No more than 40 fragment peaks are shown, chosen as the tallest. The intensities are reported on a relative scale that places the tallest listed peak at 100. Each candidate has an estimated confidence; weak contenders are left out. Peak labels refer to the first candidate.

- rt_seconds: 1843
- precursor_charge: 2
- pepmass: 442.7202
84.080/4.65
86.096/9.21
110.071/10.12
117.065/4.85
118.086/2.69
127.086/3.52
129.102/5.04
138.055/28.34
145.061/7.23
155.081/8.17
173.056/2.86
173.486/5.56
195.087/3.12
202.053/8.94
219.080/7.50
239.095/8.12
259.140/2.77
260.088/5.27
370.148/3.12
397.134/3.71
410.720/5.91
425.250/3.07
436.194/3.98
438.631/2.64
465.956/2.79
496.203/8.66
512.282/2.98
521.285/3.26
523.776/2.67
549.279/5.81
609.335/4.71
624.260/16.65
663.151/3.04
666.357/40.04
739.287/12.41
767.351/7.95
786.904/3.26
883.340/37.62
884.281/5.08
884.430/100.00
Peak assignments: y1 +V 118.086 | y5 512.282 | y6 +P 609.335 | y7 +G 666.357 | b2 +SM 219.080 | b8 767.351 | precursor 884.430 | imm H 110.071
Candidate: SMGPVAHSV
Est. probability: 0.98
PTMs: none
Molecular formula: C37H61N11O12S
Theoretical neutral mass: 883.4222 Da
Precursor mass error: +4.1 ppm
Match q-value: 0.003
Protein match: Cysteine/serine-rich nuclear protein 3 (CSRNP3, Q8WYN3)
Protein's organism: Homo sapiens

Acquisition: The sample comes from Homo sapiens. Experimental condition: run type: fraction series; strain: SK-N-MC expressing HLA-A*02:01; material: cells; health: Ewing sarcoma; treatment: untreated; extract: HLA class I peptides (bb7.2 immunoprecipitation); fraction: 5. No enzymatic digestion preceded the measurement of these peptides. Instrument of acquisition: Orbitrap Fusion.